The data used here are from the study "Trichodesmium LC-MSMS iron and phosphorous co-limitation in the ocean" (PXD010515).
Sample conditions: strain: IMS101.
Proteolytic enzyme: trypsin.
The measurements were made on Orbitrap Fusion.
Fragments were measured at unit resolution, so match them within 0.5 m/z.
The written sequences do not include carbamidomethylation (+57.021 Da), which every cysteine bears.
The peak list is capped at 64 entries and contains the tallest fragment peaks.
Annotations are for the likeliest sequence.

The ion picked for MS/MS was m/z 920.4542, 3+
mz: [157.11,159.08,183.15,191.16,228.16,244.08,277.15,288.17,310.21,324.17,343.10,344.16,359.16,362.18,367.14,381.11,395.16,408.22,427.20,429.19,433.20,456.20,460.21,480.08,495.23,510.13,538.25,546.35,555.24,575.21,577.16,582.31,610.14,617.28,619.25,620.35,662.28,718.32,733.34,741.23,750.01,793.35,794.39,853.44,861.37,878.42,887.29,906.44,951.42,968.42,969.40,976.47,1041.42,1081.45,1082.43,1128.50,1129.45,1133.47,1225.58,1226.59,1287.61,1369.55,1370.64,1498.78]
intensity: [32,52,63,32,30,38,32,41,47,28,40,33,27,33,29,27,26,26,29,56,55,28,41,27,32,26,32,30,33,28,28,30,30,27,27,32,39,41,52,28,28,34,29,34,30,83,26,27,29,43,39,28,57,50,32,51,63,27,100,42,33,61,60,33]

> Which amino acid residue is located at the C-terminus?
K = lysine.

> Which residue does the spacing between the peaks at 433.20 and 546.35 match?
The residue mass of leucine or isoleucine (L/I) is 113.08, which matches the gap of 113.15.

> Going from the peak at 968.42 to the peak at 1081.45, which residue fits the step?
The difference is 113.03, which corresponds to leucine or isoleucine (L/I), residue mass 113.08.

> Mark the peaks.
362.18,y3 +TNK
433.20,y4 +A
546.35,y5 +L
617.28,y6 +A
718.32,y7 +T
878.42,y8 +C
1041.42,y9 +Y
1128.50,y10 +S
1225.58,y11 +P
1369.55,y13 +GS
1133.47,y21++
495.23,b4
610.14,b5 +D
741.23,b6 +M
968.42,b8 +LN
1081.45,b9 +L
951.42,b8-NH3
191.16,a2
582.31,a5
1082.43,b9 isotope
1226.59,y11 isotope
1370.64,y13 isotope

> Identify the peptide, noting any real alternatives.
AFFEDMLNLPLVGSPSYCTALATNK (prob. 0.99)

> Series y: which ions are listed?
y3, y4, y5, y6, y7, y8, y9, y10, y11, y13 and y21.

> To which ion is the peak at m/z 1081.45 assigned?
Ion: b9. m/z: 1081.45. Corresponds to the first 9 residues (AFFEDMLNL), charge 1+.

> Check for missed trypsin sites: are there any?
Missed sites: 0.